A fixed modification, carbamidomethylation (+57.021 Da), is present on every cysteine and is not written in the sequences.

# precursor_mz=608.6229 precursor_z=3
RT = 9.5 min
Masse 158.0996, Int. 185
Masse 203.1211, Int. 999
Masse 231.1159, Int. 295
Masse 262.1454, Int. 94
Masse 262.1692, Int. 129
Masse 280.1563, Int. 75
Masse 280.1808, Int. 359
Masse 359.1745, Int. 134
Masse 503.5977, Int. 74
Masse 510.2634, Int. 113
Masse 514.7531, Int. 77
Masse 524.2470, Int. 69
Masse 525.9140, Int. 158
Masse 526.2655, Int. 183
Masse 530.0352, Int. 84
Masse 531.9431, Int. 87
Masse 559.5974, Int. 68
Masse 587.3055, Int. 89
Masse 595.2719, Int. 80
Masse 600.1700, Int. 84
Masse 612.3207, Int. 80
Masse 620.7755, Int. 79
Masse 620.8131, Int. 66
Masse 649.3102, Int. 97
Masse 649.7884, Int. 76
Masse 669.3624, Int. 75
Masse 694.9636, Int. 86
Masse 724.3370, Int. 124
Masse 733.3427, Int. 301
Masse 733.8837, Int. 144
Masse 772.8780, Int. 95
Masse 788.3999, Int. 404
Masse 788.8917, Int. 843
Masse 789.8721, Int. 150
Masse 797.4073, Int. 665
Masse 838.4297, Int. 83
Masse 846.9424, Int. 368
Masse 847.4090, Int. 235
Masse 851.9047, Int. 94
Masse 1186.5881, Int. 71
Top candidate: K[Label:2H(4)]EPGGGGGGGGGGGGGGGGVSSEK[Label:2H(4)]
Chance of being right: 25%
Not ruled out: something unlisted (confidence 75%)
Observed mass: 1822.847 Da
Ions assigned:
Masse 158.0996, Int. 185 none
Masse 203.1211, Int. 999 none
Masse 231.1159, Int. 295 none
Masse 262.1454, Int. 94 none
Masse 262.1692, Int. 129 b2
Masse 280.1563, Int. 75 none
Masse 280.1808, Int. 359 y2
Masse 359.1745, Int. 134 none
Masse 503.5977, Int. 74 none
Masse 510.2634, Int. 113 none
Masse 514.7531, Int. 77 none
Masse 524.2470, Int. 69 none
Masse 525.9140, Int. 158 none
Masse 526.2655, Int. 183 none
Masse 530.0352, Int. 84 none
Masse 531.9431, Int. 87 none
Masse 559.5974, Int. 68 none
Masse 587.3055, Int. 89 b7
Masse 595.2719, Int. 80 none
Masse 600.1700, Int. 84 none
Masse 612.3207, Int. 80 none
Masse 620.7755, Int. 79 none
Masse 620.8131, Int. 66 none
Masse 649.3102, Int. 97 none
Masse 649.7884, Int. 76 none
Masse 669.3624, Int. 75 none
Masse 694.9636, Int. 86 none
Masse 724.3370, Int. 124 y21-18^2
Masse 733.3427, Int. 301 y21^2
Masse 733.8837, Int. 144 none
Masse 772.8780, Int. 95 none
Masse 788.3999, Int. 404 none
Masse 788.8917, Int. 843 none
Masse 789.8721, Int. 150 none
Masse 797.4073, Int. 665 none
Masse 838.4297, Int. 83 y10
Masse 846.9424, Int. 368 none
Masse 847.4090, Int. 235 none
Masse 851.9047, Int. 94 none
Masse 1186.5881, Int. 71 none

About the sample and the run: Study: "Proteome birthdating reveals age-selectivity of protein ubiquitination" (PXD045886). The sample analysed here came from Homo sapiens. The sample: treatment: vehicle (DMSO). Peptides were generated by digestion with trypsin. The instrument was Orbitrap Fusion Lumos, and the fragmentation method was HCD.